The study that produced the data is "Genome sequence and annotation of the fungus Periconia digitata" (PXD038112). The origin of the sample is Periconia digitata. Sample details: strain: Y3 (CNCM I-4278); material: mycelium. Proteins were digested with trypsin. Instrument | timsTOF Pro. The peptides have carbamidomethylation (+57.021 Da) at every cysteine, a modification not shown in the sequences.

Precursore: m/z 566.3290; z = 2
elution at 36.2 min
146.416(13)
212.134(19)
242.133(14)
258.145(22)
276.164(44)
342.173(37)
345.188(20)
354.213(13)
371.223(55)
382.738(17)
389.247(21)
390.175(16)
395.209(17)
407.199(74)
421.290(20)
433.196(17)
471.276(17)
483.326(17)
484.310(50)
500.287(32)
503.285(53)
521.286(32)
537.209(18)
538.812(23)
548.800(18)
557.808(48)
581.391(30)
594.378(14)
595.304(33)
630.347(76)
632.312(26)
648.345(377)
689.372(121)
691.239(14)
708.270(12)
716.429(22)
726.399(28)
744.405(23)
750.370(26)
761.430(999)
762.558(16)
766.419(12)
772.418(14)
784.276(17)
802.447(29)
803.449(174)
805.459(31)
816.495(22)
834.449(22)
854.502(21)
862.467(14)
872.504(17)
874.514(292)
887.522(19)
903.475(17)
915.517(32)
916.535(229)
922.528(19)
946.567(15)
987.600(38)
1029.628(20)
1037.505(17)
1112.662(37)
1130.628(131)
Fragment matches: 258.145 [b3], 276.164 [y2], 371.223 [b4], 390.175 [y3-NH3], 407.199 [y3], 484.310 [b5], 557.808 [precursor-NH3^2], 630.347 [y5-H2O], 648.345 [y5], 744.405 [y6-NH3], 761.430 [y6], 874.514 [y7], 987.600 [y8]
First choice: GSLILQLMTR
Posterior probability: 99%
Chemical formula: C49H90N14O14S | Monoisotopic mass: 1130.6482 Da | Error: -4.2 ppm | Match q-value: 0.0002 | From protein: dynamin GTPase (PDIGIT_LOCUS4544, A0A9W4U8X1) | Residues: 349-358 | Species: Periconia digitata